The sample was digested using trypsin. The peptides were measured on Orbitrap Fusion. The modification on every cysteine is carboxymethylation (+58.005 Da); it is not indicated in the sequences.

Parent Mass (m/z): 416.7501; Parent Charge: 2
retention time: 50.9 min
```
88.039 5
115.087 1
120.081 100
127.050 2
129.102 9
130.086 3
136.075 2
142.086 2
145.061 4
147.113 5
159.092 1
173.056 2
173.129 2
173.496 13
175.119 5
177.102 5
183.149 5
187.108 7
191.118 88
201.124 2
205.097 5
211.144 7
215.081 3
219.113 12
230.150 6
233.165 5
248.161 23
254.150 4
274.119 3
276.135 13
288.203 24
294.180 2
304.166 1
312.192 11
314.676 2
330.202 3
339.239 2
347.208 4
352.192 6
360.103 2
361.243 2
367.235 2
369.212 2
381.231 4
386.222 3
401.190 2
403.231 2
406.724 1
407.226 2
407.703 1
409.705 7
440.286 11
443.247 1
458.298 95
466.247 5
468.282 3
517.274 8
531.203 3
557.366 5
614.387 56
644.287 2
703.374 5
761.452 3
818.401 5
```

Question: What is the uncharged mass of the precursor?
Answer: 831.486 Da [(m/z − 1.00728) × 2].

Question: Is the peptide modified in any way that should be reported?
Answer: No, there is none to report.

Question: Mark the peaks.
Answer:
| m/z | ion |
|---|---|
| 147.11 | y(1) |
| 248.16 | y(2) |
| 361.24 | y(3) |
| 458.30 | y(4) |
| 557.37 | y(5) |
| 614.39 | y(6) |
| 761.45 | y(7) |
| 381.23 | y(7)++ |
| 219.11 | b(2) |
| 276.14 | b(3) |
| 129.10 | y(1)-H2O |
| 130.09 | y(1)-NH3 |
| 230.15 | y(2)-H2O |
| 440.29 | y(4)-H2O |
| 191.12 | a(2) |
| 177.10 | int FG-CO |
| 183.15 | int PL-CO |
| 205.10 | int FG |
| 211.14 | int PL |
| 254.15 | int GVP |
| 294.18 | int PLT-H2O |
| 304.17 | int FGV |
| 312.19 | int PLT |
| 367.24 | int GVPL |
| 120.08 | Imm-F |

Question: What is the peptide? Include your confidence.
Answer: AFGVPLTK (prob. 0.99)

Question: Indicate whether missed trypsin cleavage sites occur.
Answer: It has none.

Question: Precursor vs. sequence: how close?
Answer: Compared with the calculated m/z (416.7500), the error amounts to +0.2 ppm.